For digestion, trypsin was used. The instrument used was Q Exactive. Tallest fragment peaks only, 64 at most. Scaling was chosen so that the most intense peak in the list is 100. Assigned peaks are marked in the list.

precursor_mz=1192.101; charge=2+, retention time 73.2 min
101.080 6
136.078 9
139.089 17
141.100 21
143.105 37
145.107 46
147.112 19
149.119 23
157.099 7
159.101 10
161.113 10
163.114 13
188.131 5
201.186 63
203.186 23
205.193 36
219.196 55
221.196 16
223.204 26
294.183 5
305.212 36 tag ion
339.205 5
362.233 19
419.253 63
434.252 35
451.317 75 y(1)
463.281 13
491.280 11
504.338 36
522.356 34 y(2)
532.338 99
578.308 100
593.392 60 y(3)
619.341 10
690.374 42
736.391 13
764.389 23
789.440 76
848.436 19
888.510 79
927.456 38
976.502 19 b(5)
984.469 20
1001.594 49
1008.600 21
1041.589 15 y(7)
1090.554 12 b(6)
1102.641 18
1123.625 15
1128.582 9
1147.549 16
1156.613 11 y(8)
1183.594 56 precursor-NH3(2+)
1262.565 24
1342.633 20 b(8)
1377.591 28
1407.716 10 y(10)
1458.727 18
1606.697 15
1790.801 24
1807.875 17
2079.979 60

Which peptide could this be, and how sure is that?
(+304.21)-LWEQDNHDLGYDAAK(+304.21)
Estimated confidence: high

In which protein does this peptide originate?
Putative chaperonin Cpn60/TCP-1 family, groEL-like apical domain, groEL-like equatorial (Lalb_Chr03g0036801, A0A6A5PI01, Lupinus albus), residues 501 to 515; it is shared, with other genes numbering 1.